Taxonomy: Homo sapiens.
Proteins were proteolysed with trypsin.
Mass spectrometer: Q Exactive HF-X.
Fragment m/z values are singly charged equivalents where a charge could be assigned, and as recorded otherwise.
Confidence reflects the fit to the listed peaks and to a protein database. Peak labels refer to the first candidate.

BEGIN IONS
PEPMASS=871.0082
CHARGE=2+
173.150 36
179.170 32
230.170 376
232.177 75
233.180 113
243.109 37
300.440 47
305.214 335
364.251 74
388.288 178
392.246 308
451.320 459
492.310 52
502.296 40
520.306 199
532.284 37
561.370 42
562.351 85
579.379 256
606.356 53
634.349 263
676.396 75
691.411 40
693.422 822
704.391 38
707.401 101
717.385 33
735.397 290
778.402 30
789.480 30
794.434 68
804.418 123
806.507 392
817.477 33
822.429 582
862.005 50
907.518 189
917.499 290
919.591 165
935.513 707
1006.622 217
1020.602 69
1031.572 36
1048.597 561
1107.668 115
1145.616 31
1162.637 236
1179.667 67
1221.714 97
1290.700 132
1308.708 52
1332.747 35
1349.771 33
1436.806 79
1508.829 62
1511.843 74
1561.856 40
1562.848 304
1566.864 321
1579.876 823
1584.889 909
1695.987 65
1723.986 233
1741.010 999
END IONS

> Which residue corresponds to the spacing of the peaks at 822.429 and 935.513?
A difference of 113.084 is observed; it matches leucine or isoleucine (L/I), residue mass 113.084.

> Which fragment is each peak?
451.32 is y1; 579.38 is y2; 693.42 is y3; 806.51 is y4; 919.59 is y5; 1006.62 is y6; 1107.67 is y7; 1221.71 is y8; 1349.77 is y9; 392.25 is b1; 520.31 is b2; 634.35 is b3; 735.40 is b4; 822.43 is b5; 935.51 is b6; 1048.60 is b7; 1162.64 is b8; 1290.70 is b9; 561.37 is y2-18; 562.35 is y2-17; 676.40 is y3-17; 789.48 is y4-17; 1332.75 is y9-17; 502.30 is b2-18; 717.39 is b4-18; 804.42 is b5-18; 917.50 is b6-18; 1031.57 is b7-17; 1145.62 is b8-17; 364.25 is a1; 492.31 is a2; 606.36 is a3; 707.40 is a4; 794.43 is a5; 907.52 is a6; 1020.60 is a7; 862.01 is precursor-18^2; 1741.01 is precursor; 243.11 is int QN; 305.21 is whole tag

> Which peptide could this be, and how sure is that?
* (tmtpro)-SQNTSLINQK(tmtpro) (0.99)

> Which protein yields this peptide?
Myosin-6 (MYH6, P13533), residues 1720 to 1729; the same sequence is also encoded elsewhere (other genes: 1).